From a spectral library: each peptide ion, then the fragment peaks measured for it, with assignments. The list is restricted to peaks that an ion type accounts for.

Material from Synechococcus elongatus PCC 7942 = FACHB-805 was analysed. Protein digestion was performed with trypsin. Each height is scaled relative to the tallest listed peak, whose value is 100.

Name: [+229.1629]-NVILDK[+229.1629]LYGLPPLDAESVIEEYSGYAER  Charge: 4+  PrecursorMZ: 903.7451
136.076 ... 10% "Y immonium", 175.119 ... 15% "y1", 201.087 ... 4% "int. AE", 230.171 ... 6% "cleaved tag", 243.134 ... 5% "int. IE", 308.197 ... 6% "int. LPP",
326.171 ... 6% "int. PLD", 375.199 ... 6% "y3", 423.224 ... 35% "int. PPLD", 443.282 ... 5% "b2", 494.261 ... 10% "int. PPLDA", 538.263 ... 4% "y4",
556.366 ... 5% "b3", 571.372 ... 8% "b6(2+)", 595.282 ... 14% "y5", 623.304 ... 10% "int. PPLDAE", 627.913 ... 11% "b7(2+)", 682.315 ... 16% "y6",
709.445 ... 12% "b8(2+)", 737.956 ... 49% "b9(2+)", 784.477 ... 8% "b5", 794.498 ... 100% "b10(2+)", 843.024 ... 5% "b11(2+)", 845.379 ... 19% "y7",
948.092 ... 4% "b13(2+)", 974.422 ... 18% "y8", 1005.606 ... 14% "b14(2+)", 1041.125 ... 4% "b15(2+)", 1085.454 ... 4% "y9-18", 1103.465 ... 26% "y9",
1140.157 ... 9% "b17-18(2+)", 1216.550 ... 22% "y10", 1402.652 ... 4% "y12", 1474.906 ... 4% "b9", 1587.990 ... 11% "b10"
Confidence: fairly confident, 90%